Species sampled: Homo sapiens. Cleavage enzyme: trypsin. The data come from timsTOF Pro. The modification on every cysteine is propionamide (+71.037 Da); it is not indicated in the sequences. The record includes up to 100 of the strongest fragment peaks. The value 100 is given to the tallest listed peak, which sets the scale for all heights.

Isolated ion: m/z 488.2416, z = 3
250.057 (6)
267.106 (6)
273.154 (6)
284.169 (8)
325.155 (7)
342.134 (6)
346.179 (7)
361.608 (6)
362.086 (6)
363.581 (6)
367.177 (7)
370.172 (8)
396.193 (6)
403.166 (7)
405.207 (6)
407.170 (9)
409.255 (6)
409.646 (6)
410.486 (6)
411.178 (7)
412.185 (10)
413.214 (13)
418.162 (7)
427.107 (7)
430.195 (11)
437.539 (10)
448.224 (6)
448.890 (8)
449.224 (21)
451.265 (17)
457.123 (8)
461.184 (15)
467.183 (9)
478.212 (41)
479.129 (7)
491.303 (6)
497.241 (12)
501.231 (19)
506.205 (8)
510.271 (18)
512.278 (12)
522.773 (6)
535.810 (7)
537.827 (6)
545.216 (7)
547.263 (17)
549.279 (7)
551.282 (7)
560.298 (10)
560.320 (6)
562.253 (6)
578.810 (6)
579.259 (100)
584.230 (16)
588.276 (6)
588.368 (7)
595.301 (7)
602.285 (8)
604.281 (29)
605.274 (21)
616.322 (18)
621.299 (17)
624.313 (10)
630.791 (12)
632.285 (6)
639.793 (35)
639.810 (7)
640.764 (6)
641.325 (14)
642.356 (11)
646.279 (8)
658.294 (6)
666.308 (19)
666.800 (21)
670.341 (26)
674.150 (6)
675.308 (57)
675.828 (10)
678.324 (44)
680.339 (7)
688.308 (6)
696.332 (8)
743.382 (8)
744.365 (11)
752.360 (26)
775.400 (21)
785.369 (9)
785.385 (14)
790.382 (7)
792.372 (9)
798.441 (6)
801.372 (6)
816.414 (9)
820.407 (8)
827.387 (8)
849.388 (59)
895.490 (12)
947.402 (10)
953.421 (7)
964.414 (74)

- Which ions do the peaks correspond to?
  y3 478.21
y4 579.26
y5 678.32
y6 792.37
y7 849.39
y8 964.41
y10^2+ 604.28
y11^2+ 639.79
y12^2+ 675.31
b8 785.39
y3-17 461.18
y8-17 947.40
y11-18^2+ 630.79
y12-18^2+ 666.31
y12-17^2+ 666.80
int. ADKD 430.20

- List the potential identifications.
  1. LAADKDGNVTCER - 99%

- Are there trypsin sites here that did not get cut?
  Yes; the enzyme missed 1, after K5.

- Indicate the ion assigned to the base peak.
  It is y4 at m/z 579.259: the last 4 residues (TCER), charge 1+.